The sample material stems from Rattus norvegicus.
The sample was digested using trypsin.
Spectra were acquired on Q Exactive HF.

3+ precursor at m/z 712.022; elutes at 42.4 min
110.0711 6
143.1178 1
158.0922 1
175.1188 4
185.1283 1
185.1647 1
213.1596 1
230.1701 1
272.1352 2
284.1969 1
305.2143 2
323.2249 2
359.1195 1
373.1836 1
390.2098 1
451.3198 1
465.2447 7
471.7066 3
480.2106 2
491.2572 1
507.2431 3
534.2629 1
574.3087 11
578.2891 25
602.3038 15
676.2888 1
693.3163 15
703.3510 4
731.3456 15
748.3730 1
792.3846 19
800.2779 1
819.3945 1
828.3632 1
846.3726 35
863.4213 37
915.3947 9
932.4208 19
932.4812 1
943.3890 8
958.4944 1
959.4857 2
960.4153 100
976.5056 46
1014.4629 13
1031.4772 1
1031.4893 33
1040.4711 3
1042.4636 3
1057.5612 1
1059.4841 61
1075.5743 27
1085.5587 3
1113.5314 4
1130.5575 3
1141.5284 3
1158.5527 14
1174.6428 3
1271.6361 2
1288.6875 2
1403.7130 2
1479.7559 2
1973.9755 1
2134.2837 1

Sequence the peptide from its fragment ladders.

Charge 3+ and m/z 712.022 put the neutral mass of the precursor at 2133.044 Da.

Stepping through the y ions from the C-terminus, beginning from water plus a proton (19.018):
y1 175.1188: +156.1010 = R
y3 390.2098: +215.0910 = a gap that may be N + T, or Q + S (this step gives no order)
y4 491.2572: +101.0474 = T
y5 578.2891: +87.0319 = S
y6 693.3163: +115.0272 = D
y7 792.3846: +99.0683 = V
y8 863.4213: +71.0367 = A
y9 976.5056: +113.0843 = L/I
y10 1075.5743: +99.0687 = V
y11 1174.6428: +99.0685 = V
y12 1288.6875: +114.0447 = N
y13 1403.7130: +115.0255 = D
From the final y ion to the full peptide (MH+): 730.34 = a gap (residues unknown)

Here is the b series, read from the N-terminus and starting from a proton (1.007):
b1 465.2447: +464.2374 = C(+57.02) with the terminal +304.21
b2 602.3038: +137.0591 = H
b3 731.3456: +129.0418 = E
b4 846.3726: +115.0270 = D
b5 960.4153: +114.0427 = N
b6 1059.4841: +99.0688 = V
b7 1158.5527: +99.0686 = V
b8 1271.6361: +113.0834 = L/I

Together the steps give (+304.21)-C(+57.02)HEDNVVLAVDST(215.0910 Da)R, with each open stretch written as its mass. Read L as L or I.

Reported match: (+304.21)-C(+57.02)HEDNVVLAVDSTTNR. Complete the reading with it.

Gap 215.0910 -> TN (215.091)
Calculated mass 2133.045 Da; observed 2133.044 Da.

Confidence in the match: very high
Fragment annotation: Imm-H = 110.0711, y1-NH3 = 158.0922, y1 = 175.1188, internal LA = 185.1283, internal VL-CO = 185.1647, internal VL = 213.1596, y2-NH3 = 272.1352, internal VLA = 284.1969, intact tag = 305.2143, internal EDN = 359.1195, y3-NH3 = 373.1836, y3 = 390.2098, b1 = 465.2447, b5-H2O++ = 471.7066, y4 = 491.2572, a2 = 574.3087, y5 = 578.2891, b2 = 602.3038, y6-NH3 = 676.2888, y6 = 693.3163, a3 = 703.3510, b3 = 731.3456, y7 = 792.3846, b4-H2O = 828.3632, b4 = 846.3726, y8 = 863.4213, a5 = 932.4208, b5-NH3 = 943.3890, y9-H2O = 958.4944, y9-NH3 = 959.4857, b5 = 960.4153, y9 = 976.5056, a6 = 1031.4893, b6-NH3 = 1042.4636, y10-H2O = 1057.5612, b6 = 1059.4841, y10 = 1075.5743, a7 = 1130.5575, b7-NH3 = 1141.5284, b7 = 1158.5527, y11 = 1174.6428, b8 = 1271.6361, y12 = 1288.6875, y13 = 1403.7130